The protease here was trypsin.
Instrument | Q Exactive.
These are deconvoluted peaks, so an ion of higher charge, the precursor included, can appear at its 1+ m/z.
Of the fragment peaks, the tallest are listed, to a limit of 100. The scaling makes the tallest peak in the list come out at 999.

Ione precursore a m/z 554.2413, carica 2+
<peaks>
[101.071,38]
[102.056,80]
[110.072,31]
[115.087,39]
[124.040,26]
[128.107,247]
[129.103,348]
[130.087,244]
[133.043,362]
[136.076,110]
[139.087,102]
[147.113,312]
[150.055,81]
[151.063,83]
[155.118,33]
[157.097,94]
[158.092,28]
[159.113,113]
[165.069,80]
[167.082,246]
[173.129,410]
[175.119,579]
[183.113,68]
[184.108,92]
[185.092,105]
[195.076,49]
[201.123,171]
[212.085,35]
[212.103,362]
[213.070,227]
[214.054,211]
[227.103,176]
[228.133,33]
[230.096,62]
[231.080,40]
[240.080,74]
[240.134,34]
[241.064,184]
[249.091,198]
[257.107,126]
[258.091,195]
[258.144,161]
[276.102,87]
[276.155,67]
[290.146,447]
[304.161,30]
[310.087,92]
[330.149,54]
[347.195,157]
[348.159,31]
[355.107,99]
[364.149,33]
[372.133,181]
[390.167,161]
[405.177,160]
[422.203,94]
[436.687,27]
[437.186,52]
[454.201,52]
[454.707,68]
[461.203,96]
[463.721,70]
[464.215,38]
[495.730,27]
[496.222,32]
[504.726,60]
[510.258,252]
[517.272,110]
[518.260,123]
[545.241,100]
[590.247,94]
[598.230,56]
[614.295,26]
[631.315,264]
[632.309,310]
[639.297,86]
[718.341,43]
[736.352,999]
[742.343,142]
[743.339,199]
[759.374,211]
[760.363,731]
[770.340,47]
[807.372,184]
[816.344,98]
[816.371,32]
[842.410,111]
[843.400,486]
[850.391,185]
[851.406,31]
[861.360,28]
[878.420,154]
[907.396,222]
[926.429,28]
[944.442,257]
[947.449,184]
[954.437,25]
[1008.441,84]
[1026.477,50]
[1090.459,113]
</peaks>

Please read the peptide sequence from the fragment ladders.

The precursor at m/z 554.2413, charge 2+, has a neutral mass of 1106.468 Da.

y ions in order from the C-terminus, measured from water plus a proton (19.018):
y1 147.113: +128.095 = K
y2 276.155: +129.042 = E
y3 347.195: +71.040 = A
y4 510.258: +163.063 = Y
y5 639.297: +129.039 = E
y6 736.352: +97.055 = P
y7 850.391: +114.039 = N
y8 947.449: +97.058 = P
MH+ - last y ion: 160.03 = C(+57.02)

b series, read from the N-terminus, starting from a proton (1.007):
b2 258.091: +257.084 = a mass that would fit C(+57.02) + P, or E + Q
b3 372.133: +114.042 = N
b5 598.230: +226.097 = a mass that would fit E + P

The spectrum is assigned to C(+57.02)PNPEYAEK, calculated mass 1106.470 Da.

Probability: 99%
Peak identities: 147.113 (y_1) | 276.155 (y_2) | 347.195 (y_3) | 510.258 (y_4) | 639.297 (y_5) | 736.352 (y_6) | 850.391 (y_7) | 947.449 (y_8) | 258.091 (b_2) | 372.133 (b_3) | 598.230 (b_5) | 129.103 (y_1-H2O) | 130.087 (y_1-NH3) | 258.144 (y_2-H2O) | 718.341 (y_6-H2O) | 240.080 (b_2-H2O) | 355.107 (b_3-NH3) | 133.043 (a_1) | 230.096 (a_2) | 545.241 (precursor-H2O++) | 364.149 (EYA internal) | 390.167 (PEY internal) | 461.203 (PEYA internal) | 590.247 (PEYAE internal) | 102.056 (imm. E) | 136.076 (imm. Y)